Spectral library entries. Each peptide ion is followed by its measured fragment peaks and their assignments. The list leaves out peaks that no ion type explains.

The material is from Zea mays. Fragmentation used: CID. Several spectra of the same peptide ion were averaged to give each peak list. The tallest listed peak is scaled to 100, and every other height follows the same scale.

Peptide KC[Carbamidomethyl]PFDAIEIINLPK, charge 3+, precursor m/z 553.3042
[
m/z 961.43 (22) = b(8)+
m/z 939.57 (9) = y(8)+
m/z 832.39 (27) = b(7)+
m/z 826.49 (90) = y(7)+
m/z 815.37 (8) = b(7)-NH3+
m/z 808.48 (18) = y(7)-H2O+
m/z 719.31 (100) = b(6)+
m/z 702.28 (35) = b(6)-NH3+
m/z 701.30 (10) = b(6)-H2O+
m/z 697.45 (68) = y(6)+
m/z 691.31 (11) = a(6)+
m/z 648.27 (52) = b(5)+
m/z 630.26 (9) = b(5)-H2O+
m/z 584.37 (54) = y(5)+
m/z 544.27 (9) = internal-PFDAI
m/z 533.24 (14) = b(4)+
m/z 520.18 (10) = internal-C[Carbamidomethyl]PFD
m/z 471.28 (28) = y(4)+
m/z 470.25 (19) = internal-EIIN
m/z 431.18 (28) = internal-PFDA
m/z 360.15 (10) = internal-PFD
m/z 357.24 (11) = y(3)+
m/z 244.16 (17) = y(2)+
]
Chance of being right: 99%

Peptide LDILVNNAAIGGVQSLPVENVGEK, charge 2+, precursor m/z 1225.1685
[
m/z 1412.72 (16) = y(14)+
m/z 1250.69 (6) = b(13)+
m/z 1216.65 (16) = p-NH3++
m/z 1199.61 (11) = y(11)+
m/z 1071.56 (12) = y(10)+
m/z 1037.58 (36) = b(10)+
m/z 1020.56 (9) = b(10)-NH3+
m/z 984.53 (13) = y(9)+
m/z 907.47 (14) = b(9)-NH3+
m/z 871.44 (100) = y(8)+
m/z 853.46 (25) = b(8)+
m/z 836.44 (11) = b(8)-NH3+
m/z 782.43 (12) = b(7)+
m/z 675.32 (21) = y(6)+
m/z 668.38 (8) = b(6)+
m/z 554.35 (22) = b(5)+
m/z 546.28 (15) = y(5)+
m/z 455.28 (13) = b(4)+
m/z 333.17 (13) = y(3)+
]
Chance of being right: 99%

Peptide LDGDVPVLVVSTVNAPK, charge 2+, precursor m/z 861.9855
[
m/z 1223.72 (100) = y(12)+
m/z 1126.67 (10) = y(11)+
m/z 1027.60 (35) = y(10)+
m/z 1007.57 (7) = b(10)+
m/z 914.52 (50) = y(9)+
m/z 908.50 (21) = b(9)+
m/z 815.45 (65) = y(8)+
m/z 809.43 (25) = b(8)+
m/z 716.38 (46) = y(7)+
m/z 696.35 (25) = b(7)+
m/z 661.90 (13) = y(13)++
m/z 629.35 (12) = y(6)+
m/z 612.36 (67) = y(12)++
m/z 597.28 (14) = b(6)+
m/z 528.31 (7) = y(5)+
m/z 500.23 (91) = b(5)+
m/z 482.22 (11) = b(5)-H2O+
m/z 472.23 (60) = a(5)+
m/z 401.16 (62) = b(4)+
m/z 387.14 (41) = internal-DGDV
m/z 383.15 (11) = b(4)-H2O+
m/z 310.21 (10) = internal-PVL
m/z 288.08 (14) = internal-DGD
]
Chance of being right: 99%

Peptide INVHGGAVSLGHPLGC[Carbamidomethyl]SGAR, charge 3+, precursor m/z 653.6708
[
m/z 1142.59 (5) = b(12)+
m/z 1011.46 (8) = y(10)+
m/z 1005.53 (22) = b(11)+
m/z 954.44 (5) = y(9)+
m/z 866.43 (7) = y(18)++
m/z 835.43 (6) = b(9)+
m/z 817.39 (100) = y(8)+
m/z 816.89 (26) = y(17)++
m/z 748.36 (36) = y(16)++
m/z 720.34 (18) = y(7)+
m/z 719.85 (9) = y(15)++
m/z 649.33 (7) = b(7)+
m/z 615.97 (12) = y(19)+++
m/z 607.25 (19) = y(6)+
m/z 577.95 (12) = y(18)+++
m/z 571.80 (16) = b(12)++
m/z 544.93 (21) = y(17)+++
m/z 521.28 (6) = b(5)+
m/z 477.72 (6) = y(9)++
m/z 464.25 (10) = b(4)+
m/z 436.26 (8) = a(4)+
m/z 409.20 (12) = y(8)++
]
Chance of being right: 99%

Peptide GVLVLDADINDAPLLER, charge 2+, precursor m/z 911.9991
[
m/z 1455.73 (23) = y(13)+ 13C
m/z 1454.72 (22) = y(13)+
m/z 1341.65 (53) = y(12)+
m/z 1226.62 (22) = y(11)+
m/z 1155.59 (44) = y(10)+
m/z 1125.56 (14) = b(11)+
m/z 1040.56 (30) = y(9)+
m/z 1010.54 (13) = b(10)+
m/z 927.47 (100) = y(8)+
m/z 902.98 (36) = p-H2O++
m/z 896.50 (31) = b(9)+
m/z 833.95 (20) = y(15)++
m/z 813.44 (44) = y(7)+
m/z 783.42 (49) = b(8)+
m/z 777.41 (29) = y(14)++
m/z 765.40 (23) = b(8)-H2O+
m/z 727.87 (25) = y(13)++
m/z 698.41 (55) = y(6)+
m/z 668.39 (32) = b(7)+
m/z 650.38 (22) = b(7)-H2O+
m/z 627.37 (98) = y(5)+
m/z 597.35 (40) = b(6)+
m/z 482.32 (45) = b(5)+
m/z 441.27 (13) = internal-LVLD
m/z 369.24 (76) = b(4)+
m/z 328.18 (15) = internal-VLD
m/z 270.18 (74) = b(3)+
]
Chance of being right: 99%